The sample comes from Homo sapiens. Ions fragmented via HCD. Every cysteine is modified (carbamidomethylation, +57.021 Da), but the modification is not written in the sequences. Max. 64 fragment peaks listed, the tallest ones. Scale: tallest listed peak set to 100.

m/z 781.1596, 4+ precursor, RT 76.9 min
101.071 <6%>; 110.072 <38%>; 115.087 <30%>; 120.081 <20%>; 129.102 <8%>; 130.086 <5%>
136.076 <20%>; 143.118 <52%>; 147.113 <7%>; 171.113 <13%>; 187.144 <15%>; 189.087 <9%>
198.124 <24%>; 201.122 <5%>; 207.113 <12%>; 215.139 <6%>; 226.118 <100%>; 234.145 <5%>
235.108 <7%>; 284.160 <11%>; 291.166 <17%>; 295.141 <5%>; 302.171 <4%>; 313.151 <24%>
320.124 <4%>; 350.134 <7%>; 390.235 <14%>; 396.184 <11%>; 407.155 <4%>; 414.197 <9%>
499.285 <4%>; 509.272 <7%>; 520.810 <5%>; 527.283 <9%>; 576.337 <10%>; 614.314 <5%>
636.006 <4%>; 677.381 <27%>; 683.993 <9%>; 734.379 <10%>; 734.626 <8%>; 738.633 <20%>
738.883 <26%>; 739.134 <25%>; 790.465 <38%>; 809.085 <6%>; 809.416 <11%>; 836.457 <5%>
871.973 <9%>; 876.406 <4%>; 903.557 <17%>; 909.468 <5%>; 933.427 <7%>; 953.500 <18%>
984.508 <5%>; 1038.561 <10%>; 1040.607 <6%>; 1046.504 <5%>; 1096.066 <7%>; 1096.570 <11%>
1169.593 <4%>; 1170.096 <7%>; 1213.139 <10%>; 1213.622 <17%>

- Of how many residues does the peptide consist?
  Length: 29 residues.

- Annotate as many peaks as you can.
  {"147.113": "y1", "234.145": "y2", "291.166": "y3", "390.235": "y4", "576.337": "y6", "677.381": "y7", "790.465": "y8", "903.557": "y9", "1040.607": "y10", "520.810": "y10++", "836.457": "y15++", "871.973": "y16++", "953.500": "y17++", "636.006": "y17+++", "1038.561": "y19++", "1096.066": "y20++", "1169.593": "y21++", "809.085": "y22+++", "909.468": "y25+++", "984.508": "y27+++", "738.633": "y27++++", "171.113": "b2", "1046.504": "b10", "129.102": "y1-H2O", "130.086": "y1-NH3", "143.118": "a2", "187.144": "internal TI-CO", "189.087": "internal ST", "198.124": "internal PQ-CO", "201.122": "internal IS", "207.113": "internal SF-CO", "215.139": "internal TI", "226.118": "internal PQ", "235.108": "internal SF", "284.160": "internal STI-H2O", "295.141": "internal PQS-H2O", "302.171": "internal STI", "313.151": "internal PQS", "320.124": "internal FDG", "350.134": "internal SFD", "407.155": "internal SFDG", "414.197": "internal PQST", "527.283": "internal PQSTI", "614.314": "internal PQSTIS", "101.071": "imm Q", "110.072": "imm H", "120.081": "imm F", "136.076": "imm Y", "738.883": "y27++++ M+1", "739.134": "y27++++ M+2", "809.416": "y22+++ M+1", "1096.570": "y20++ M+1", "1170.096": "y21++ M+1"}

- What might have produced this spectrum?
  GLPQSTISFDGIYANMRMVHILTSVVGSK
Assignment confidence: 0.99